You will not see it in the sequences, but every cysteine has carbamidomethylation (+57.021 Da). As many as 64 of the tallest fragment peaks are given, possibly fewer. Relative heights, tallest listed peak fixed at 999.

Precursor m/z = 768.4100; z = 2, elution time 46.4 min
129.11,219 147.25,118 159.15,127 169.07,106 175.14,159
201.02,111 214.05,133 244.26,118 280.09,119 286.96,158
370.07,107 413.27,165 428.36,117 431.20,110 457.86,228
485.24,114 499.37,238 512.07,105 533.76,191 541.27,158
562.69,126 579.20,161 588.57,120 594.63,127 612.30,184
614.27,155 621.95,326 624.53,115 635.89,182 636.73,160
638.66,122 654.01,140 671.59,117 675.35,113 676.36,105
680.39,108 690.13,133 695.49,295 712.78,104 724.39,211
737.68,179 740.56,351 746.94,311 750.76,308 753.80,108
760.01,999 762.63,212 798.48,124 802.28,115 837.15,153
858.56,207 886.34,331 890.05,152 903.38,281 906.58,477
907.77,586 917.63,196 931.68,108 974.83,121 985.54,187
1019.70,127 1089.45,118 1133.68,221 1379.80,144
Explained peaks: [(129.11, "a1"), (175.14, "y1"), (214.05, "b2"), (457.86, "b4 or b10(2+)"), (614.27, "a6"), (621.95, "y6"), (690.13, "y15(2+)"), (837.15, "y9"), (985.54, "b11"), (1379.80, "y15")]
Plausible peptides:
#1 RGMILAGSAGAFAASR 0.99
Elemental formula: C65H110N22O19S; Theoretical neutral mass: 1534.8038 Da; Error: +1.1 ppm; Species: Methylorubrum extorquens

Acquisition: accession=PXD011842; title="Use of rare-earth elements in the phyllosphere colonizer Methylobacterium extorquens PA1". Derived from Methylorubrum extorquens PA1. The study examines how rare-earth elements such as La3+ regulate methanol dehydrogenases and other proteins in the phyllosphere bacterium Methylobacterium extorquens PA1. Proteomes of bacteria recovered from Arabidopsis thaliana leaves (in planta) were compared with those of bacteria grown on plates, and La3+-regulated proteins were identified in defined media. The sample: strain: PA1; material: bacterial cells. Digestion protease: trypsin. Spectra were recorded on Orbitrap Fusion using HCD fragmentation. Fragment masses are of low resolution, good to about 0.5 m/z.